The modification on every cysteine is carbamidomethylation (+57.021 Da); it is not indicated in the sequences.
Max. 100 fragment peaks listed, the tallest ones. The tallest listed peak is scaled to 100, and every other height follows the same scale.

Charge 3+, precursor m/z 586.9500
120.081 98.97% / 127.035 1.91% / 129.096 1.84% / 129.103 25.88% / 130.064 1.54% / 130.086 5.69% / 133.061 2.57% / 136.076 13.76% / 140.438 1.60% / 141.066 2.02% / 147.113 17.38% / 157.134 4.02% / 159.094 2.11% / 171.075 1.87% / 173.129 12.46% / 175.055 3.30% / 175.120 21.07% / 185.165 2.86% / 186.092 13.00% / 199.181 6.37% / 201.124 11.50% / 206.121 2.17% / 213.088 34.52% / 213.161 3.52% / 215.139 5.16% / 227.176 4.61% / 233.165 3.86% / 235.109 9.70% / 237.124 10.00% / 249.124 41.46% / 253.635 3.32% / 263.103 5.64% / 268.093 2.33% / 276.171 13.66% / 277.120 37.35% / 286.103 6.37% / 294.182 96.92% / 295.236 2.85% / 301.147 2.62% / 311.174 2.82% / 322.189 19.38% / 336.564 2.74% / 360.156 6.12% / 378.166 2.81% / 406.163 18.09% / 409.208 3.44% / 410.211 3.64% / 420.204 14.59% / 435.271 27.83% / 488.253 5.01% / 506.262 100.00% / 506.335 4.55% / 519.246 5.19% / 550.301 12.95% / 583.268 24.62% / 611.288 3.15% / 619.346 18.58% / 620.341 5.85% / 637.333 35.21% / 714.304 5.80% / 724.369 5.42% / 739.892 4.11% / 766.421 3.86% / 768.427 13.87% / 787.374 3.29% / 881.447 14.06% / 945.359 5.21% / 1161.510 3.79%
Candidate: (ac)-LFGEKTCDFLPDFK
Probability: 0.90
Formula: C82H119N17O24S; Error: -3.0 ppm; Share of listed intensity explained: 51%
Peaks accounted for:
  506.262 y(4)
  120.081 Imm-F
  294.182 y(2)
  213.088 int PD
  129.103 y(1)-H2O
  619.346 y(5)
  147.113 y(1)
  881.447 y(7)
  276.171 y(2)-H2O
  235.109 int DF-CO
  360.156 int PDF
  130.086 y(1)-NH3
  263.103 int DF
  488.253 y(4)-H2O
  766.421 y(6)
  409.208 y(3)
  253.635 y(4)++

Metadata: Taxonomy: Homo sapiens. For digestion, trypsin was used. The fragments were produced by HCD.